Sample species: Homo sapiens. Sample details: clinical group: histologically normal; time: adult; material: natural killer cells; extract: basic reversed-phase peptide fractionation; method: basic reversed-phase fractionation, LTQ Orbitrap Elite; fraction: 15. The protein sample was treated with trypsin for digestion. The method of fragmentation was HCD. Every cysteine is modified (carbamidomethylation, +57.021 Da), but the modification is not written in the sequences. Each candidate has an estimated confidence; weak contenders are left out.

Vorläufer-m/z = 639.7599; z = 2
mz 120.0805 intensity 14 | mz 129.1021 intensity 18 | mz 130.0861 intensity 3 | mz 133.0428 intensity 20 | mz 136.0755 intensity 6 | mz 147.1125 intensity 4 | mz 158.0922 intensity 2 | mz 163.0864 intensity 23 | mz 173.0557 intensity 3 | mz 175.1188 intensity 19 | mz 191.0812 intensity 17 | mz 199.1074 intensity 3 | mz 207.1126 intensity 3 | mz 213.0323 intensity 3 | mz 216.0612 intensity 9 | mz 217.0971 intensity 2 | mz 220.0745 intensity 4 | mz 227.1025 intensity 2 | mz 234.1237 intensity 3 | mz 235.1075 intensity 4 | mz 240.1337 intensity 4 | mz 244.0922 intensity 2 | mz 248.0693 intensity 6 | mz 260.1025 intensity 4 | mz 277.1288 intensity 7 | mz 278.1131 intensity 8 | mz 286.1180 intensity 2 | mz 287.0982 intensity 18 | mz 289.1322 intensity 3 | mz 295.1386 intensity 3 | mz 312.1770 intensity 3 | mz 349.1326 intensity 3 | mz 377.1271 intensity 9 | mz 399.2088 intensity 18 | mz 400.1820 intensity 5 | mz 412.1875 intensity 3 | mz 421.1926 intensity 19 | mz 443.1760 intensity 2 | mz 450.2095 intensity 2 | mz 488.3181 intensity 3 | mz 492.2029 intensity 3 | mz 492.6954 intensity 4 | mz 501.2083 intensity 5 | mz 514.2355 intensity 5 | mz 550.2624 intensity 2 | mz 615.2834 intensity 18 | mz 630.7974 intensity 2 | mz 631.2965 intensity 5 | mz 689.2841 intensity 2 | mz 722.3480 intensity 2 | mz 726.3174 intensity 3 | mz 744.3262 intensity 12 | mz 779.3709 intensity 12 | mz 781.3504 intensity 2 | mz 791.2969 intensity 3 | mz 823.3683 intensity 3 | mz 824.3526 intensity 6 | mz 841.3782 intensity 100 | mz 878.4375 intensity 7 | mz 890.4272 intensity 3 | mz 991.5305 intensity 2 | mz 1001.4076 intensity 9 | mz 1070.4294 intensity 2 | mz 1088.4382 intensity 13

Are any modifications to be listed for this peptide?
Yes, the following: carbamylation on the N-terminus.

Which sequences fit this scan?
[+43.0058]-FSCPETDSHR
Confidence: 99%

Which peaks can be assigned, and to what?
Imm-F	120.0805
Imm-C(cam)	133.0428
y1-NH3	158.0922
a1	163.0864
y1	175.1188
b1	191.0812
internal PE-CO	199.1074
internal SC-CO	220.0745
internal PE	227.1025
internal SC	248.0693
b2-H2O	260.1025
b2	278.1131
y2	312.1770
y3	399.2088
y7-H2O^2	412.1875
y7^2	421.1926
internal PETD	443.1760
y8-H2O^2	492.2029
y8-NH3^2	492.6954
y8^2	501.2083
y4	514.2355
y5	615.2834
y6-H2O	726.3174
y6	744.3262
y7-H2O	823.3683
y7-NH3	824.3526
y7	841.3782
y8	1001.4076
y9-H2O	1070.4294
y9	1088.4382